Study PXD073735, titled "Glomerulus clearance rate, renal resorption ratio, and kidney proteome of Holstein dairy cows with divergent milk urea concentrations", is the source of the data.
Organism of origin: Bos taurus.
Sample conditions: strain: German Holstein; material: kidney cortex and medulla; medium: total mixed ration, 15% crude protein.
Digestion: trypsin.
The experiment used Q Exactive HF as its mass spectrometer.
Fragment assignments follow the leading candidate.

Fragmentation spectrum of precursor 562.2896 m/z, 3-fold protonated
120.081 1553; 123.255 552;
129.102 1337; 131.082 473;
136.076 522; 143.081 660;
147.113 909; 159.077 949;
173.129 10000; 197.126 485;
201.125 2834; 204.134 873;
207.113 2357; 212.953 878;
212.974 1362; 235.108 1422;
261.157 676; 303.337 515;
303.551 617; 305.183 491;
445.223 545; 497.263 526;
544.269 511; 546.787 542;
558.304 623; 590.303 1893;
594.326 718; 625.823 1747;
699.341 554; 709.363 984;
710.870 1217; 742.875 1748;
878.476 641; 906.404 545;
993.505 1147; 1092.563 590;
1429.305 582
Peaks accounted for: 120.081 -> F immonium; 129.102 -> y1-H2O; 131.082 -> int(AS-CO); 147.113 -> y1; 159.077 -> int(AS); 173.129 -> a2; 201.125 -> b2; 204.134 -> y2; 207.113 -> int(SF-CO); 235.108 -> int(SF); 305.183 -> y3; 546.787 -> y10^2+; 558.304 -> y11-CH4SO^2+; 590.303 -> y11^2+; 625.823 -> y12^2+; 742.875 -> y14^2+; 878.476 -> y8; 993.505 -> y9; 1092.563 -> y10
Best hit: SLSFASVDLM(ox)NKATGK (99%)
Monoisotopic mass: 1683.8502 Da; Error: -1.9 ppm; Bonds covered: 9 of 15; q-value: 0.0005; Organism: Bos taurus; Neutral mass: 1683.847 Da